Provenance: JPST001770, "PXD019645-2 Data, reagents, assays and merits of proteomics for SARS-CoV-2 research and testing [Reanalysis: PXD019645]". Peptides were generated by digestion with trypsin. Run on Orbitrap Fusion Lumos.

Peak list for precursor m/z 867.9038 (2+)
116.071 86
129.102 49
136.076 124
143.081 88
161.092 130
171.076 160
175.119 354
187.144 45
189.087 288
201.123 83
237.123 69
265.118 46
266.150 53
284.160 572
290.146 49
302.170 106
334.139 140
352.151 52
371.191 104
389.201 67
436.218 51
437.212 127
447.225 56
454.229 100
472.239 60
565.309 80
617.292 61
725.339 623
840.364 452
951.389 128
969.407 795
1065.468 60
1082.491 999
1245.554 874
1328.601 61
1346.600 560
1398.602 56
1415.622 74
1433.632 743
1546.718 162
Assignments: 175.12 y1 +R; 290.15 y2 +D; 437.21 y3 +F; 565.31 y4 +K; 725.34 y5 +C(+57.02); 840.36 y6 +D; 969.41 y7 +E; 1082.49 y8 +L; 1245.55 y9 +Y; 1346.60 y10 +T; 1433.63 y11 +S; 1546.72 y12 +L; 189.09 b2 +ST; 302.17 b3 +L; 389.20 b4 +S; 951.39 y7-H2O; 1065.47 y8-NH3; 1328.60 y10-H2O; 1415.62 y11-H2O; 171.08 b2-H2O; 284.16 b3-H2O; 371.19 b4-H2O; 472.24 b5-H2O; 161.09 a2; 201.12 int. LS; 237.12 int. TY-CO; 265.12 int. TY; 334.14 int. STY-H2O; 352.15 int. STY; 136.08 imm Y
What it could be:
* STLSTYLEDC(+57.02)KFDR (prob. 99%)
Modified residues: carbamidomethylation on C10 | Molecular formula: C74H115N19O27S | Calculated mass: 1733.7931 Da | Mass error: -0.0 ppm | Observed mass: 1733.793 Da